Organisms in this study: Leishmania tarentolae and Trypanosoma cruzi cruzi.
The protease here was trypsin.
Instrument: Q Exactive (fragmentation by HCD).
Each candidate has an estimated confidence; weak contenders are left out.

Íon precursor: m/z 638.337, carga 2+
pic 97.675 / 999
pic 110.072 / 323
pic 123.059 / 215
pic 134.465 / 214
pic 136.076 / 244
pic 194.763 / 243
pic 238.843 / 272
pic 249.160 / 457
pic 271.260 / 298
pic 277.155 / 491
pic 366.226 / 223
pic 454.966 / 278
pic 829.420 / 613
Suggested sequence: IYVAPGKEQDR (60%) or other (40%)
Observed mass: 1274.659 Da
Fragment matches: 136.076 imm(Y), 249.160 a2, 277.155 b2, 829.420 y7